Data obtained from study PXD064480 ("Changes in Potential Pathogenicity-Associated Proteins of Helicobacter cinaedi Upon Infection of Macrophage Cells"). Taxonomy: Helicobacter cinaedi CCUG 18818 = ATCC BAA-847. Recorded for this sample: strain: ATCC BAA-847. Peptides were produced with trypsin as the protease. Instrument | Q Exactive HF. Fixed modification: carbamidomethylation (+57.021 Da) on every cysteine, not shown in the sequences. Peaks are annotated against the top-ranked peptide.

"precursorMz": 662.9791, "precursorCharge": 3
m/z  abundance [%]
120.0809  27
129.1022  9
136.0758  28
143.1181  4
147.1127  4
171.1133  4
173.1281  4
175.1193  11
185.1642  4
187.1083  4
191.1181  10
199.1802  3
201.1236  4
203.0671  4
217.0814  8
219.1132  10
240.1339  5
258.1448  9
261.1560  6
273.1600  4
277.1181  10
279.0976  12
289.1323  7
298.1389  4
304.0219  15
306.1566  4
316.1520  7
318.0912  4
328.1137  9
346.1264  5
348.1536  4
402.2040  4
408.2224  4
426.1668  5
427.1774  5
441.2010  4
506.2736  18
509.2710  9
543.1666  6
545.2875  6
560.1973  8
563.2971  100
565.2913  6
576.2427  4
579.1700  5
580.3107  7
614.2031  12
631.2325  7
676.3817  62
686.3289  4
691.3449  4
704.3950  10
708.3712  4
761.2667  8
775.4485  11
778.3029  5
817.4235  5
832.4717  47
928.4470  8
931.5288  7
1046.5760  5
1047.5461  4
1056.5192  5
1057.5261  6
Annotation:
  175.1193 y1 +R
  306.1566 y2 +M
  506.2736 y4 +SI
  563.2971 y5 +G
  676.3817 y6 +I
  775.4485 y7 +V
  832.4717 y8 +G
  931.5288 y9 +V
  1046.5760 y10 +D
  203.0671 b2 +SD
  318.0912 b3 +D
  560.1973 b5 +NQ
  631.2325 b6 +A
  778.3029 b7 +F
  289.1323 y2-NH3
  545.2875 y5-H2O
  408.2224 y8-NH3++
  543.1666 b5-NH3
  614.2031 b6-NH3
  761.2667 b7-NH3
  143.1181 internal IG-CO
  171.1133 internal IG
  191.1181 internal AF-CO
  219.1132 internal AF
  240.1339 internal IGS-H2O
  258.1448 internal IGS
  279.0976 internal YD
  426.1668 internal FYD
  120.0809 immonium F
  136.0758 immonium Y
Peptide matches:
1) SDDNQAFYDVGVIGSIMR (99%)
PTMs: none | Chemical formula: C85H131N23O30S | Theoretical neutral mass: 1985.9153 Da | Precursor mass error: +0.1 ppm | Matched intensity: 69% | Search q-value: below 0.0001
Apparently also in the isolation window: LSSDMGLIIGAGYQATFGGK/3 at m/z 662.67, with y1 147.1127, b2 201.1236, y3 261.1560, y5 509.2710, y6 580.3107, y7 708.3712, y9 928.4470, y11 1056.5192